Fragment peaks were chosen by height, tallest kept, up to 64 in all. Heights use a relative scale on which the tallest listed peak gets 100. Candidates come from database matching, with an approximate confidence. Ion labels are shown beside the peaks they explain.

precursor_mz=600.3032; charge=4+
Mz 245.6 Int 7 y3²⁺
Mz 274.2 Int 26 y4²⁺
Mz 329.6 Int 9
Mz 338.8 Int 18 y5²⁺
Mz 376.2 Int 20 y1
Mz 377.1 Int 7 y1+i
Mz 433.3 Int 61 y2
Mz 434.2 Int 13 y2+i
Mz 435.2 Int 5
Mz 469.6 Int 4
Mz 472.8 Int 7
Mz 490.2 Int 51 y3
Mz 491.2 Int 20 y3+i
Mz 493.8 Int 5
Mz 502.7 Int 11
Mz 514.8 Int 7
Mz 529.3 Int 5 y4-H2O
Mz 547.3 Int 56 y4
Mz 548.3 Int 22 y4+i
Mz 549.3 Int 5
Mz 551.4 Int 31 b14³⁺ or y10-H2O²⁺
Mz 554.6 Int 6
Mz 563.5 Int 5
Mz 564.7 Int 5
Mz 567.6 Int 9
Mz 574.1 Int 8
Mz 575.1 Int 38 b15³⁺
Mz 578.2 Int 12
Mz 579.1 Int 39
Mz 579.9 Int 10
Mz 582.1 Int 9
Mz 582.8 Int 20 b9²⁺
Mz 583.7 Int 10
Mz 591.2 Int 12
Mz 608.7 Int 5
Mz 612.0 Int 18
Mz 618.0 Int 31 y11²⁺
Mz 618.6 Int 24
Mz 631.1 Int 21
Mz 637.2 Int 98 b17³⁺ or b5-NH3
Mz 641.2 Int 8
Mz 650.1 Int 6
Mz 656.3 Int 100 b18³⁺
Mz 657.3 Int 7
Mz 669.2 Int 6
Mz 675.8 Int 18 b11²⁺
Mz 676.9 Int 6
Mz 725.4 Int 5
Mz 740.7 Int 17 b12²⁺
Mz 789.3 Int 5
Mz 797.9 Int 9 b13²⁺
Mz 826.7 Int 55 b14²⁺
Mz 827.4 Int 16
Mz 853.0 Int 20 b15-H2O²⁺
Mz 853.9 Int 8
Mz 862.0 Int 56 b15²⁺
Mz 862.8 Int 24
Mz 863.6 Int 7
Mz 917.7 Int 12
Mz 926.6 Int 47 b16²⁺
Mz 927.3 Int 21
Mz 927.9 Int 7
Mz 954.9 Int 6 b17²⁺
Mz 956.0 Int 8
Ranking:
#1 RLQQQQRPEDAEDGAEGGGK(tmt) (prob. 0.99)
PTMs: a TMT 6/10/11-plex tag on K20 | Chemical formula: C94[13C]4H161N32[15N]O37 | Precursor error: +0.1 ppm | Explained intensity: 68% | Bond coverage: 10 of 19 | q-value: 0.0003 | Organism: Homo sapiens | Observed mass: 2397.184 Da | Residues the ladder does not order: R1-E9, D10-A11

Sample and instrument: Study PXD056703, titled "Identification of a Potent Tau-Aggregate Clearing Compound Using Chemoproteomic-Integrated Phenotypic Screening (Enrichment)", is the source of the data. Source organism: Homo sapiens. Conditions of this sample: strain: SH-SY5Y; material: cell lysate; extract: streptavidin enrichment of probe-labelled proteins. Proteins were subjected to digestion with trypsin. These are CID spectra acquired on Orbitrap Fusion Lumos. Fragment masses are of low resolution, good to about 0.5 m/z.